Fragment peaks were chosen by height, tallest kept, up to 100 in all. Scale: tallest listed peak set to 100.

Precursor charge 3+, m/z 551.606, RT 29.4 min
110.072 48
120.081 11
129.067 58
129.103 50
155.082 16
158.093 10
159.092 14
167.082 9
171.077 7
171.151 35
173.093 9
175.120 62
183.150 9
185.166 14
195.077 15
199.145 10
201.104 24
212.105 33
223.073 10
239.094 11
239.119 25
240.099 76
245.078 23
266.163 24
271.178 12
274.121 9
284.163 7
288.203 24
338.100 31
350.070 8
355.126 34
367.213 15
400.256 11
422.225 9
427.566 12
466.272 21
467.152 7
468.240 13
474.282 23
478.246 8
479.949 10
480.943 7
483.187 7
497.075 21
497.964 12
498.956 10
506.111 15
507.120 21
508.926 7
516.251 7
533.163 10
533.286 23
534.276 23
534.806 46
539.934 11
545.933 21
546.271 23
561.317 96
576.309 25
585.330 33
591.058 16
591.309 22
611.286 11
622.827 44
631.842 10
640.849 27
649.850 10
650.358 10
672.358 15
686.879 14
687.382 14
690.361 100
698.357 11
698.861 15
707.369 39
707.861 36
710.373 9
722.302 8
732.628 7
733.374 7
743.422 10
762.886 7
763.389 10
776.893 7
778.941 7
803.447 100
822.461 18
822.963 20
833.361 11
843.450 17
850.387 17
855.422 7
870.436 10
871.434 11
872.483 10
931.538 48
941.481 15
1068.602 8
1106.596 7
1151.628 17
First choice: (pyro)-QQDETHKLESWLR (prob. 0.99)
Modifications: cyclisation to pyroglutamate on the N-terminus
Bond coverage: 11 of 12
Observed mass: 1651.796 Da
Labelled peaks: imm. H (110.072), y1-NH3 (158.093), imm. W (159.092), y1 (175.120), a2 (212.105), b2-NH3 (223.073), b2 (240.099), int(DE) (245.078), int(HK) (266.163), y2-NH3 (271.178), int(SW) (274.121), y2 (288.203), b3-NH3 (338.100), b3 (355.126), int(THK) (367.213), y7++ (466.272), b4-NH3 (467.152), y3 (474.282), int(DETH) (483.187), int(LESW) (516.251), y8++ (534.806), parent-NH3+++ (545.933), parent-NH3+++ iso1 (546.271), y4 (561.317), y9++ (585.330), y10-H2O++ (640.849), y10++ (649.850), y5-H2O (672.358), y5 (690.361), y11-H2O++ (698.357), y11-NH3++ (698.861), y11++ (707.369), y12-NH3++ (762.886), y12-NH3++ iso1 (763.389), y6 (803.447), b7-NH3 (833.361), b7 (850.387), y7 (931.538), y8 (1068.602), y9-H2O (1151.628)

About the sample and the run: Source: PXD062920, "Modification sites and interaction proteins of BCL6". The origin of the sample is Homo sapiens. Recorded for this sample: material: BCL6 immunocomplex gel band; extract: BCL6 immunoprecipitation, in-gel trypsin digest; treatment: bait: BCL6. The digesting enzyme was trypsin. The mass spectrometer used was Orbitrap Fusion Lumos, with HCD as the fragmentation method.